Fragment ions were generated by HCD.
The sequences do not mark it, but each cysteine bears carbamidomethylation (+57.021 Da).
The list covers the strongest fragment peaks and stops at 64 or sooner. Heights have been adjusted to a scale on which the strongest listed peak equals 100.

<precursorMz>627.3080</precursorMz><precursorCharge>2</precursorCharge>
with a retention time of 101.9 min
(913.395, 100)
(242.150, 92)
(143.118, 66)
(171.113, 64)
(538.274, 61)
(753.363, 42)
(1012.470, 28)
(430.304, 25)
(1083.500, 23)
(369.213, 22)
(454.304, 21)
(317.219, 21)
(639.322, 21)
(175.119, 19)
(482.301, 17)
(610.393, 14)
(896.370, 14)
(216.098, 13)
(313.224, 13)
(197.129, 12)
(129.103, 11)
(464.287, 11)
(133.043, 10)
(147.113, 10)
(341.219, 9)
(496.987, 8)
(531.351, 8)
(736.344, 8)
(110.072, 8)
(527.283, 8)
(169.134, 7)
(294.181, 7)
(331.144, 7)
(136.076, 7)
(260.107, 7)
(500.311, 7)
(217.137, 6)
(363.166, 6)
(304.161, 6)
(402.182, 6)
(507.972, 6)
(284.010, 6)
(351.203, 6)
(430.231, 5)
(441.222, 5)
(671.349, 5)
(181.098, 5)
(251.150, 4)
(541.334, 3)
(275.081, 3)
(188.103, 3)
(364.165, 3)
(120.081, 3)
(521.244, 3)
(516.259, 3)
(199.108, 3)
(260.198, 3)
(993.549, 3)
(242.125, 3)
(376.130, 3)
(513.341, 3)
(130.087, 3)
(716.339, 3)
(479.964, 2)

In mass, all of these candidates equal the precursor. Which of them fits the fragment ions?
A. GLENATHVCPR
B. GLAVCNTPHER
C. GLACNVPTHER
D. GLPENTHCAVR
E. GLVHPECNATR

Option B.

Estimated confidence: high, 99%
Marked peaks: imm(H) = 110.072 | imm(C(cam)) = 133.043 | a2 = 143.118 | b2 = 171.113 | y1 = 175.119 | int(TP-H2O) = 181.098 | int(NT-CO) = 188.103 | int(TP) = 199.108 | int(NT) = 216.098 | b3 = 242.150 | int(VC) = 260.107 | int(CN) = 275.081 | y2 = 304.161 | a4 = 313.224 | int(AVC) = 331.144 | b4 = 341.219 | int(PHE) = 364.165 | int(CNT) = 376.130 | y3 = 441.222 | y4-NH3 = 521.244 | y4 = 538.274 | y5 = 639.322 | b7 = 716.339 | y6-NH3 = 736.344 | y6 = 753.363 | y7-NH3 = 896.370 | y7 = 913.395 | y8 = 1012.470 | y9 = 1083.500